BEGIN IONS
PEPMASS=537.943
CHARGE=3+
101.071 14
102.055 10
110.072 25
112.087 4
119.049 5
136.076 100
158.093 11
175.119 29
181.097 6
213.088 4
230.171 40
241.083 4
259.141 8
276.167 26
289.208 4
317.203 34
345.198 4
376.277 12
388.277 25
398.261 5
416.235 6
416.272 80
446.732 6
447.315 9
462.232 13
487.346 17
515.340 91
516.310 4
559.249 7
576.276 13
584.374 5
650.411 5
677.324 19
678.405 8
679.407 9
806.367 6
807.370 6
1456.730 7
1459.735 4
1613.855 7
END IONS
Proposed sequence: (+229.16)-SVVYQETNGETR (near certain, 99%)
PTMs: a TMT 6/10/11-plex tag on the N-terminus
Theoretical neutral mass: 1610.8103 Da
Matched intensity: 82%
Bonds covered: 10 of 11
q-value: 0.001
Taxon: Homo sapiens
Observed mass: 1610.807 Da
Order not fixed by the main ion series: G9-E10
Peak annotations:
y1	175.119
y2	276.167
y4	462.232
y5	576.276
y6	677.324
y7	806.367
b1	317.203
b2	416.272
b3	515.340
b4	678.405
y1-17	158.093
y2-17	259.141
y5-17	559.249
b2-18	398.261
a1	289.208
a2	388.277
a3	487.346
a4	650.411
imm. Q	101.071
imm. E	102.055
imm. R-17	112.087
imm. Y	136.076
tag ion	230.171

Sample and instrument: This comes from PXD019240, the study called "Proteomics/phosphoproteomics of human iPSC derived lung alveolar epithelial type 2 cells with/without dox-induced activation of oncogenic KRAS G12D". Source organism: Homo sapiens. The sample: strain: iPSC line with NKX2-1 GFP and SFTPC tdTomato reporters; material: iPSC-derived alveolar epithelial type 2 cells; genotype: doxycycline-inducible KRAS G12D in AAVS1; extract: whole proteome; tmt mix: doxycycline vs vehicle. Proteins were cut into peptides with trypsin. MS instrument: Q Exactive HF-X. Peaks come from MaxQuant's processed lists, in which most multiply charged fragments are given as 1+.